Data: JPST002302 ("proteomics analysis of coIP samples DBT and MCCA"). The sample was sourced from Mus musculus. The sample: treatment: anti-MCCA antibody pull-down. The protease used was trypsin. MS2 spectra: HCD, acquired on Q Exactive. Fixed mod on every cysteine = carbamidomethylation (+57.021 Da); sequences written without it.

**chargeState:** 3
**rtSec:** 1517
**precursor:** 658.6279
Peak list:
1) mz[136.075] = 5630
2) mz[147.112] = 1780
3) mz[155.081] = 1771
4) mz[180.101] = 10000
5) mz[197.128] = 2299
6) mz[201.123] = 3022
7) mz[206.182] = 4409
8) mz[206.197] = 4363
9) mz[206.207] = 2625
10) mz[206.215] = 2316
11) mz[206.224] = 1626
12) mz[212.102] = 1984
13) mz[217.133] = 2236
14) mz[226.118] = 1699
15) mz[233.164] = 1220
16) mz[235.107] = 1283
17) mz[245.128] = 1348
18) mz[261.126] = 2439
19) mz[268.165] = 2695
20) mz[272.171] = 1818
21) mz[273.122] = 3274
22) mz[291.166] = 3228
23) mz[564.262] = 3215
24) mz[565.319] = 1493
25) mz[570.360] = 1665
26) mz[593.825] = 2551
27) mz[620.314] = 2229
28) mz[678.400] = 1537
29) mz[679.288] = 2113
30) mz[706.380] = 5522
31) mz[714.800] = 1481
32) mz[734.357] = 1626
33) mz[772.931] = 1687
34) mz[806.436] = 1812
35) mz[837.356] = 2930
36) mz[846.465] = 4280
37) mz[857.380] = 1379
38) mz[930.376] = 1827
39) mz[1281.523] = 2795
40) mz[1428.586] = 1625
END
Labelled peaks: no assignments
Candidate: unidentified